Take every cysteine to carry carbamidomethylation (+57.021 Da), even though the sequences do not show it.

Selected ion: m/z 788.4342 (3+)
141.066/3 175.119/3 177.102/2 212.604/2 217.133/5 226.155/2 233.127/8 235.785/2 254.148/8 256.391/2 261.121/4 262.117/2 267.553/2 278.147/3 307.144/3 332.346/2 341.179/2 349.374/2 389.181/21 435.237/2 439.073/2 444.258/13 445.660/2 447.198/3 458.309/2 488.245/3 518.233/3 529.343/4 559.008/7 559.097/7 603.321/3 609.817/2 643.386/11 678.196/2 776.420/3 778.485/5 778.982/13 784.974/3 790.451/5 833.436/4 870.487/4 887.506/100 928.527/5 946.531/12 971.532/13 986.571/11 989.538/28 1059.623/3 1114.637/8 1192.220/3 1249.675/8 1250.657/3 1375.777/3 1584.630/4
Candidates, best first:
1. [Carbamyl]-PLSPLHSLTPYQVPFNAVALR [99%]
Calculated mass: 2362.2798 Da | Mass error: +0.4 ppm | Explained intensity: 68% | Protein match: Polynucleotide 5'-hydroxyl-kinase NOL9 (NOL9, Q5SY16) | Protein positions: 538-558 | Precursor neutral mass: 2362.281 Da | Residues the ladder does not order: P4-T9, P10-Y11, V18-L20
Identified fragments:
141.066/3[b1] 175.119/3[y1] 177.102/2[?] 212.604/2[?] 217.133/5[?] 226.155/2[a2] 233.127/8[int(PY-CO)] 235.785/2[?] 254.148/8[b2] 256.391/2[?] 261.121/4[int(PY)] 262.117/2[int(FN)] 267.553/2[?] 278.147/3[?] 307.144/3[?] 332.346/2[?] 341.179/2[b3] 349.374/2[?] 389.181/21[int(PYQ)] 435.237/2[?] 439.073/2[?] 444.258/13[y8 2+] 445.660/2[?] 447.198/3[?] 458.309/2[y4] 488.245/3[int(PYQV)] 518.233/3[?] 529.343/4[y5] 559.008/7[?] 559.097/7[?] 603.321/3[?] 609.817/2[?] 643.386/11[y6] 678.196/2[?] 776.420/3[?] 778.485/5[?] 778.982/13[?] 784.974/3[?] 790.451/5[y7] 833.436/4[?] 870.487/4[b8-H2O] 887.506/100[y8] 928.527/5[?] 946.531/12[?] 971.532/13[b9-H2O] 986.571/11[y9] 989.538/28[b9] 1059.623/3[?] 1114.637/8[y10] 1192.220/3[?] 1249.675/8[b11] 1250.657/3[?] 1375.777/3[?] 1584.630/4[?]

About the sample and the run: The material is from Homo sapiens. Recorded for this sample: strain: NB4; material: cells; medium: RPMI-1640; method: label-free nanoLC-MS/MS, Q Exactive, Top10 HCD. Protein cleavage by trypsin. Frag. method: HCD.